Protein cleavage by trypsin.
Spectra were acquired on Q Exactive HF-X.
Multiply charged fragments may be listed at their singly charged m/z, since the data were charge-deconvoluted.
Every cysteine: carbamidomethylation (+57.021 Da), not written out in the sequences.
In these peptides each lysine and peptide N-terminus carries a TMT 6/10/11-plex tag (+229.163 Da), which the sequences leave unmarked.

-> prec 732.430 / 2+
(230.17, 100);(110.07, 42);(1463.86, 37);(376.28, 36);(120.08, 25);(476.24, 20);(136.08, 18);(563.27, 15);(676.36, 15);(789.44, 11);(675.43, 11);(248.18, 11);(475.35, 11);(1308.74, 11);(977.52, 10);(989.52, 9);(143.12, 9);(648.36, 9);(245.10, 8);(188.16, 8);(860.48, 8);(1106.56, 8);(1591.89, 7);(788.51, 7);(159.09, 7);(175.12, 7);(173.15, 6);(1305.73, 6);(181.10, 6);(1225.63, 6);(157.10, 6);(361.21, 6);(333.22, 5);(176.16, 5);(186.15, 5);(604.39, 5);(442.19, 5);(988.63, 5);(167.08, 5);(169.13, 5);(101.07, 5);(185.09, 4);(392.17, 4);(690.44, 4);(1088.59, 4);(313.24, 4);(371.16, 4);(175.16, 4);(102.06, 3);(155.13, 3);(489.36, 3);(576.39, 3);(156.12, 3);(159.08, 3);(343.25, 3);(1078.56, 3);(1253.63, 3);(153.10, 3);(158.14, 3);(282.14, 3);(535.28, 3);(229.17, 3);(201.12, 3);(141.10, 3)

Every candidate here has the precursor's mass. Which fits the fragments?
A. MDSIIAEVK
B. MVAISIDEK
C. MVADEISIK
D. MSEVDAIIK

A, which is MDSIIAEVK.

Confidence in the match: high
Explained peaks: imm E at 102.06; intact tag at 230.17; a1 at 333.22; b1 at 361.21; y1 at 376.28; y2 at 475.35; b2 at 476.24; a3 at 535.28; b3 at 563.27; y3 at 604.39; a4 at 648.36; y4 at 675.43; b4 at 676.36; y5 at 788.51; b5 at 789.44; b6 at 860.48; y7 at 988.63; b7 at 989.52; b8 at 1088.59; parent at 1463.86